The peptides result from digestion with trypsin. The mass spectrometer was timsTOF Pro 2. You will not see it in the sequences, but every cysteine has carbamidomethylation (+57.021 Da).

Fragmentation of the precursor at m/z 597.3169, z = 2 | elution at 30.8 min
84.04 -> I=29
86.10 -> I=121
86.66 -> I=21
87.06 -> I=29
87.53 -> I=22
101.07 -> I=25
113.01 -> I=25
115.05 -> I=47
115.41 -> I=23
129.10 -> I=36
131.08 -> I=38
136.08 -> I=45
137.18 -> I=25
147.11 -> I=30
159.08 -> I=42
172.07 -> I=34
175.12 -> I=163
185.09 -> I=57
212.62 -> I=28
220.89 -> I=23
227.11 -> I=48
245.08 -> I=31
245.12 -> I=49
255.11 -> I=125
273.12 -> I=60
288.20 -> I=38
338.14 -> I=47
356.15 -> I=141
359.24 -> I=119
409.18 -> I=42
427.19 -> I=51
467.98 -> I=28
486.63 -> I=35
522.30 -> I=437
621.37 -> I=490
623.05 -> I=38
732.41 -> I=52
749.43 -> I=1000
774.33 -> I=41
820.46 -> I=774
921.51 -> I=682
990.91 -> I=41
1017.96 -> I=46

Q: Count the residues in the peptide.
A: 12 residues in total.

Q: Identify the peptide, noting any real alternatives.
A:
1) GGGTTAQVYAIR (confidence 99%)

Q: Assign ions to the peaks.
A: 84.04 imm. Q-NH3, 86.10 imm. L/I, 87.06 a2+, 101.07 imm. Q, 115.05 b2+, 131.08 internal GT-CO, 136.08 imm. Y, 159.08 internal GT, 172.07 b3+, 175.12 y1+, 245.12 a4+, 255.11 b4-H2O+, 273.12 b4+, 288.20 y2+, 356.15 b5-H2O+, 359.24 y3+, 427.19 b6-H2O+, 522.30 y4+, 621.37 y5+, 749.43 y6+, 820.46 y7+, 921.51 y8+

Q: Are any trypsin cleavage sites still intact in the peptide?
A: None.

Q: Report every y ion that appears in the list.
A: y1, y2, y3, y4, y5, y6, y7 and y8.